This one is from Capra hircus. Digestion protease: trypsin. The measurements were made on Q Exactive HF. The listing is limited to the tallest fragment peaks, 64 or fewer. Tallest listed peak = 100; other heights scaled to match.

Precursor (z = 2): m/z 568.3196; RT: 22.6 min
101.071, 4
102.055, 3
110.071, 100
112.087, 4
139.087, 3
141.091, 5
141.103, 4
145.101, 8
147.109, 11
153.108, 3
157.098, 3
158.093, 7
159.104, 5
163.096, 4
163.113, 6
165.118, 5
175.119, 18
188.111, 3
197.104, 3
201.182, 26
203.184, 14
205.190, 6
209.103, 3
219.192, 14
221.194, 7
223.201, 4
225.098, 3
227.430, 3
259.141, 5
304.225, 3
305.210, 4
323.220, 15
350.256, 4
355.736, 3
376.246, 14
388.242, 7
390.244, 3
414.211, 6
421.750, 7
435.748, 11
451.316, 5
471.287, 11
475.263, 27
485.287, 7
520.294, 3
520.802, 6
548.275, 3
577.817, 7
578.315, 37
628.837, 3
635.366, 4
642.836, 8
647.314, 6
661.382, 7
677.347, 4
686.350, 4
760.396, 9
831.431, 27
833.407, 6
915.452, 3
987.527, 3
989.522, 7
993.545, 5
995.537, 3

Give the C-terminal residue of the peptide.
R = arginine.

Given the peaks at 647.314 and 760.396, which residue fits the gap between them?
Gap 113.082: leucine or isoleucine (L/I), residue mass 113.084.

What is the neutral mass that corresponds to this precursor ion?
With 1.00728 as the proton mass, (m/z − 1.00728) × 2 = 1134.625 Da.

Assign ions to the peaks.
y1 +R: 175.119
y4 +AQT: 475.263
y6 +GD: 647.314
y7 +L: 760.396
b1 +(+304.21)-A: 376.246
b4 +LGD: 661.382
y1-NH3: 158.093
y2-NH3: 259.141
imm Q: 101.071
imm R-NH3: 112.087

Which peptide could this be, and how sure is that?
(+304.21)-ALGDAQTR
P(correct): 98%

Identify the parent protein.
Sperm antigen with calponin homology and coiled-coil domains 1 (SPECC1, A0A452FK10), residues 720 to 727.

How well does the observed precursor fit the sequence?
Calc. m/z 568.3223, error -4.7 ppm.

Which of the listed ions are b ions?
b1 and b4.

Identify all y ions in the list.
y1, y4, y6 and y7.